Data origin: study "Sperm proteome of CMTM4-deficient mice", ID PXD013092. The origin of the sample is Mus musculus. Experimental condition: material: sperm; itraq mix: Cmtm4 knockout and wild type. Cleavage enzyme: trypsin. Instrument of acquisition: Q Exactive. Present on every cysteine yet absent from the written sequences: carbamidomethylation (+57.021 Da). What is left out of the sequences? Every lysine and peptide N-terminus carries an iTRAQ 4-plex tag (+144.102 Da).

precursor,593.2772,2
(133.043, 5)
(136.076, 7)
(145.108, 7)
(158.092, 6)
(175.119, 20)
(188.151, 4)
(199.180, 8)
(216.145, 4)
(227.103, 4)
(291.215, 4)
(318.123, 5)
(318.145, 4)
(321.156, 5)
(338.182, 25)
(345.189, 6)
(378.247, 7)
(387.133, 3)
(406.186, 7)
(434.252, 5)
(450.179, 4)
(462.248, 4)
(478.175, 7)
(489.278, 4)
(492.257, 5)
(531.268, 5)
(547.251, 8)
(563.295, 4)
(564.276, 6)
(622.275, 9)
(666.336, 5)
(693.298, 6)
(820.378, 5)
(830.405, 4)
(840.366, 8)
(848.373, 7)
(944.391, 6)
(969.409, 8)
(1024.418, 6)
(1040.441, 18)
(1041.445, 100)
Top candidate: PGYCPEYR
Probability: 99%
Modified residues: only the fixed ones
Formula: C50[13C]3H76N13[15N]O15S
Calculated mass: 1184.5406 Da
Precursor mass error: -0.7 ppm
Intensity explained: 37%
Source protein: WAP four-disulfide core domain protein 15B (Wfdc15b, Q9JHY4)
Location: 33-40
Species: Mus musculus
Stretches of unproven order: G2-Y3, P5-E6
Identified fragments:
mz,ion
175.119,y1
338.182,y2
564.276,y4
944.391,y7
462.248,b3
622.275,b4
848.373,b6
158.092,y1-17
321.156,y2-17
547.251,y4-17
434.252,a3
820.378,a6
387.133,int(CPE)
478.175,int(GYCP)
133.043,C(cam) immonium
136.076,Y immonium
145.108,cleaved tag